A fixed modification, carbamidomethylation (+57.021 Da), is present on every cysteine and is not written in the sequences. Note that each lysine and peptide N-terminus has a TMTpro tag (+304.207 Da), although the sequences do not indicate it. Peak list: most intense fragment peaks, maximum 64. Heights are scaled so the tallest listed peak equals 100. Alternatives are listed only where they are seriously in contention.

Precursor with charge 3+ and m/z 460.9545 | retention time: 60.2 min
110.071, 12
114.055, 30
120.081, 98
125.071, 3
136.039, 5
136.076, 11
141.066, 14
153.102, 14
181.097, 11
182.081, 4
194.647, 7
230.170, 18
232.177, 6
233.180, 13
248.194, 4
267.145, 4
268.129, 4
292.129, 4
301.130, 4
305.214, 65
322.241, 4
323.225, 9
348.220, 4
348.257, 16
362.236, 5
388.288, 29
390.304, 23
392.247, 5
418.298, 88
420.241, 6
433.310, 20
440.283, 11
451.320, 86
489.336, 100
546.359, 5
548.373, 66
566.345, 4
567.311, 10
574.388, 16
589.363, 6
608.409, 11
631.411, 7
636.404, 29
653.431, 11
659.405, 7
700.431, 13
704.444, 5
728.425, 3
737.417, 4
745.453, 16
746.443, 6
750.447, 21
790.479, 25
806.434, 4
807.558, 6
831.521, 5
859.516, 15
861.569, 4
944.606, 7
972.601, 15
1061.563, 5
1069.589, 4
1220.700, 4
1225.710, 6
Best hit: LAFNT(-h2o)PK
Match confidence: 90%
Next best: none in contention
Elemental formula: C53[13C]14H107N11[15N]4O15
Matched intensity: 61%
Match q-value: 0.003
Explained peaks:
451.320  y1
548.373  y2
631.411  y3
745.453  y4
418.298  b1
489.336  b2
636.404  b3
750.447  b4
433.310  y1-H2O
728.425  y4-NH3
390.304  a1
608.409  a3
153.102  int. T(-h2o)P-CO
181.097  int. T(-h2o)P
120.081  Imm-F
305.214  cleaved tag

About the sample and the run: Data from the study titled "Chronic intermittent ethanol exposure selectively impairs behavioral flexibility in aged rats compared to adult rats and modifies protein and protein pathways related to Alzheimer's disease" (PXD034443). The sample originates from Rattus norvegicus. Sample details: material: hippocampus; time: aged (70 weeks old at start); tmt mix: ethanol gavage and water gavage rats; fraction: 19. Proteins were proteolysed with trypsin. The data come from Q Exactive HF.